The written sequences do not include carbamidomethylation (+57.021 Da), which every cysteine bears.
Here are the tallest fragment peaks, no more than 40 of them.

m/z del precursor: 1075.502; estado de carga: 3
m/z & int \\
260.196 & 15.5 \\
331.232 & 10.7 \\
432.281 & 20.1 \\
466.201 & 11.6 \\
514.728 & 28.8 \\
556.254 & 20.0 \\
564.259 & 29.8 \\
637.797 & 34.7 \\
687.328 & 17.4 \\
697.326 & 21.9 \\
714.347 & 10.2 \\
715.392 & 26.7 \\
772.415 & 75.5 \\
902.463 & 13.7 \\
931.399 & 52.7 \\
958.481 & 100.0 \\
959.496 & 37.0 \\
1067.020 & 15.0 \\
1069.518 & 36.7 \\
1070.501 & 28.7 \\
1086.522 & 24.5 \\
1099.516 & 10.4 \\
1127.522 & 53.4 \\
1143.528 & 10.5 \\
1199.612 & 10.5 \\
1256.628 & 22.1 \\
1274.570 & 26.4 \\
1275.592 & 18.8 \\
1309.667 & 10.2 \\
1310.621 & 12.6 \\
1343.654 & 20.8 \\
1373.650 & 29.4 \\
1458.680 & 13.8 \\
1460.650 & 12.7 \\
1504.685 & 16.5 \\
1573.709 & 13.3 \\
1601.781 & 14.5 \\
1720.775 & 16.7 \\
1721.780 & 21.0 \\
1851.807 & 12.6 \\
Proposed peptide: M[Oxidation]IHSAPYDPVFVMFDDSGLQGEGPGETALK
Confidence: 99%
Not ruled out: nothing close
Calculated mass: 3223.4842 Da
Share of listed intensity explained: 79%
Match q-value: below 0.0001
Protein's organism: Bacillus atrophaeus
Labelled peaks: 260.20: y2, 331.23: y3, 432.28: y4, 466.20: b8^2+, 514.73: b9^2+, 556.25: b5, 564.26: b10^2+, 637.80: b11^2+, 687.33: b12^2+, 715.39: y7, 772.42: y8, 931.40: b8, 958.48: y10, 1069.52: p-H2O^3+, 1086.52: y11, 1099.52: a10, 1127.52: b10, 1199.61: y12, 1256.63: y13, 1274.57: b11, 1343.65: y14, 1373.65: b12, 1458.68: y15, 1504.69: b13, 1573.71: y16, 1720.78: y17, 1721.78: y17 isotope, 1851.81: y18

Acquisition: The sample was taken from Bacillus atrophaeus ATCC 9372. Sample conditions: strain: ATCC 9372; material: spores; extract: SDS-PAGE single band, trypsin digest. The sample was digested using trypsin. The instrument in this experiment was Q Exactive HF.